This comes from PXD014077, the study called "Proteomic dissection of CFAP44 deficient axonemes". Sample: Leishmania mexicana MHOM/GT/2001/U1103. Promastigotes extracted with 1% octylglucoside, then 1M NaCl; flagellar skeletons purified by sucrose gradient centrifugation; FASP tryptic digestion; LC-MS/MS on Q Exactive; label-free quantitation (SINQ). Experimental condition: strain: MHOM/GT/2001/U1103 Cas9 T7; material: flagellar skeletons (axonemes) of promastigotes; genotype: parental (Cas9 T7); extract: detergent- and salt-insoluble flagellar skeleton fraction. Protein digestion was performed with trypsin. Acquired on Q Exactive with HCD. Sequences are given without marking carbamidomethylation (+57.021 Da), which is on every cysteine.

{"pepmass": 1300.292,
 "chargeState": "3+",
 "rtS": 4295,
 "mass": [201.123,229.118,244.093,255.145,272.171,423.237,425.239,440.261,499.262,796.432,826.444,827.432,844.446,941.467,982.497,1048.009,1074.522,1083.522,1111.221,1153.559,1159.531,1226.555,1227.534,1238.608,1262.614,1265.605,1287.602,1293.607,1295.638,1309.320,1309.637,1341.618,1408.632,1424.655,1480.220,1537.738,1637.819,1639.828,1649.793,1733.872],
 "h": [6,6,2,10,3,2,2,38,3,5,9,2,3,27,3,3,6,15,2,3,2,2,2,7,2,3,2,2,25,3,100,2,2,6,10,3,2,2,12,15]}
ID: DLVDQVRDPVYMANFMRDPVIDPETGEQVEPAPR
Confidence in the match: 90%
Other candidates: none found
Modified residues: none
Share of listed intensity explained: 74%
Bonds covered: 11 of 33
Protein match: Dynein heavy chain, cytoplasmic (LMXM_25_0980, E9AXH6)
Residues: 2886-2919
Taxon: Leishmania mexicana
Measured neutral mass: 3897.854 Da
Peaks accounted for: 1309.637 = y12 | 440.261 = y4 | 941.467 = b8 | 1295.638 = b22++ | 1733.872 = y16 | 255.145 = y2-NH3 | 826.444 = b7 | 229.118 = b2 | 1424.655 = y13 | 201.123 = a2 | 796.432 = y7 | 1537.738 = y14 | 272.171 = y2 | 982.497 = y9 | 499.262 = int. DQVR | 425.239 = int. DPVI | 244.093 = int. DQ | 423.237 = y4-NH3